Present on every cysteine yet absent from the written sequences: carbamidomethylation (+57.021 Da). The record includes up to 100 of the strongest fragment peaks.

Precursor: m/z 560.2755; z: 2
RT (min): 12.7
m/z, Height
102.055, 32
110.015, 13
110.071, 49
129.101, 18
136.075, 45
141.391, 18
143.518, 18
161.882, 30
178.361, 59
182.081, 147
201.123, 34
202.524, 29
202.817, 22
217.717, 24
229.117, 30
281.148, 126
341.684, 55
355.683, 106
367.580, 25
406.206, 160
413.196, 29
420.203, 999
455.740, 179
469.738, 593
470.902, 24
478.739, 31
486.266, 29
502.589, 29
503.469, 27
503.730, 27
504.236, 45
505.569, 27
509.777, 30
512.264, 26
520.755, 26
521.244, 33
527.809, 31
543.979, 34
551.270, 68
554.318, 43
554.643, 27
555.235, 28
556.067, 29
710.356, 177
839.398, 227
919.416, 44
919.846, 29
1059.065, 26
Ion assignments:
182.081: y1
281.148: y2
919.416: y7
503.730: y8++
201.123: b2
486.266: b4
710.356: b6
355.683: b6++
839.398: b7
420.203: b7++
469.738: b8++
551.270: precursor-H2O++
229.117: internal-EV
102.055: immonium E
110.071: immonium H
136.075: immonium Y
Peptide candidates:
* LSERSHEVY 99%
PTMs: none | Elemental formula: C48H74N14O17 | Cleavages seen: 6 of 8 | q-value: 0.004 | From protein: Protamine-2 (PRM2, P04554) | Protein's organism: Homo sapiens | Precursor neutral mass: 1118.536 Da | Peptide ends: one end was not made by the enzyme | Residues the ladder does not order: E3-R4, S5-H6

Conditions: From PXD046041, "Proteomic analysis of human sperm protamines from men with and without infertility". The sample was sourced from Homo sapiens. The study assesses protamine isoforms and post-translational modifications in human sperm to find how they differ in infertile men with reduced sperm motility or low sperm count. Sperm from fertile normozoospermic men, infertile asthenozoospermic men and infertile oligoasthenoteratozoospermic men were analysed by top-down and bottom-up LC-MS. These bottom-up runs digest gel-isolated protamine bands with trypsin, chymotrypsin or elastase. Protein cleavage by chymotrypsin. Data acquired on Orbitrap Fusion Lumos.